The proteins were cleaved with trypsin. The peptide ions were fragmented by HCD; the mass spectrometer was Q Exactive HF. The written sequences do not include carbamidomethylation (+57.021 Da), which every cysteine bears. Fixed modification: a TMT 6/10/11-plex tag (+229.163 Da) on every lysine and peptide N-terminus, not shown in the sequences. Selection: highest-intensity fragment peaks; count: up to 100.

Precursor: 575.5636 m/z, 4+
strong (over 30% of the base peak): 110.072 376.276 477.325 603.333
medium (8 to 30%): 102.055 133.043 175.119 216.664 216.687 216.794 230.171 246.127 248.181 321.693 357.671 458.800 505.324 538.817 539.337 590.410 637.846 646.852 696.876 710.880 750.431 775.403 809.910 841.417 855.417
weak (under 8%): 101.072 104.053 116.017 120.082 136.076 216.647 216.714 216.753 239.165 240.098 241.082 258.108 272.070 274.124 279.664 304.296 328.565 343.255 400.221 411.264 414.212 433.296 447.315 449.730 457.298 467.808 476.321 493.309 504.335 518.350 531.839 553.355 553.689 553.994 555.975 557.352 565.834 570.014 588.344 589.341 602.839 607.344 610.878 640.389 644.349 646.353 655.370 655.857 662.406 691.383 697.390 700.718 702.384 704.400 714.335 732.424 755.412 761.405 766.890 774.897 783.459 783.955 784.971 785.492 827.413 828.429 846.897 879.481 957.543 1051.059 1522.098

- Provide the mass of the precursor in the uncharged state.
  That works out to 2298.225 Da: (m/z − 1.00728) × 4.

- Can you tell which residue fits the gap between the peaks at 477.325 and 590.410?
  It works out to 113.085, which fits leucine or isoleucine (L/I) (residue mass 113.084).

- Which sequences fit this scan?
  LKSECESQECITK (0.99)

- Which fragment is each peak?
  101.07	imm(Q)
102.06	imm(E)
133.04	imm(C(cam))
230.17	whole tag
239.17	y2²⁺
240.10	internal-QE-H2O
246.13	internal-CI-CO
258.11	internal-QE
274.12	internal-CI
343.26	b1
376.28	y1
458.80	b4²⁺
477.33	y2
538.82	b5²⁺
590.41	y3
603.33	b6²⁺
637.85	b7-H2O²⁺
646.85	b7²⁺
710.88	b8²⁺
732.42	y4-H2O
750.43	y4
766.89	b9-NH3²⁺
775.40	b9²⁺
846.90	b10-NH3²⁺
855.42	b10²⁺
879.48	y5

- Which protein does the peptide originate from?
  LanC like glutathione S-transferase 2 (Lancl2, A0ABK0LJ32), residues 229 to 241 (not unique: other genes encoding it, 1).